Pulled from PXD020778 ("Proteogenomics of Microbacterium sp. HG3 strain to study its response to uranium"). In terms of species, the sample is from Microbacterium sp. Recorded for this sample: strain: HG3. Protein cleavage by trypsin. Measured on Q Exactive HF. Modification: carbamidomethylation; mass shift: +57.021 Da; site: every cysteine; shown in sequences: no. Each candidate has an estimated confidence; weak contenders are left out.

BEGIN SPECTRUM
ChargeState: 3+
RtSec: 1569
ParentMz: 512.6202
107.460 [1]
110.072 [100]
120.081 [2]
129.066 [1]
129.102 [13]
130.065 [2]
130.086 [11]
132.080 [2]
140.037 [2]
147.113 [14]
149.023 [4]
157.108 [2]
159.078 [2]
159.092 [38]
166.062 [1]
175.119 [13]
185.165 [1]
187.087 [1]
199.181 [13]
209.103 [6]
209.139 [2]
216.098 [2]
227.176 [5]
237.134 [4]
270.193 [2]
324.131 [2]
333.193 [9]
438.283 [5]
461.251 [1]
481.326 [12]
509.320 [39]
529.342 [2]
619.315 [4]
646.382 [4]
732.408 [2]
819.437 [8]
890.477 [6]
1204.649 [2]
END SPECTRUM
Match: RIPAAHASLSAGAWK, 55%; else RIPAAHASLASGAWK, 35%
The evidence is split between these peptides.
Observed mass: 1534.839 Da
Annotated peaks, taking the likeliest candidate: 147.113: y1, 333.193: y2, 461.251: y4, 619.315: y6, 732.408: y7, 819.437: y8, 890.477: y9, 270.193: b2, 438.283: b4, 509.320: b5, 646.382: b6, 129.102: y1-H2O, 130.086: y1-NH3, 175.119: b3-H2O++, 481.326: a5, 129.066: int AG, 159.078: int AS, 209.103: int AH, 216.098: int SAG, 110.072: Imm-H, 159.092: Imm-W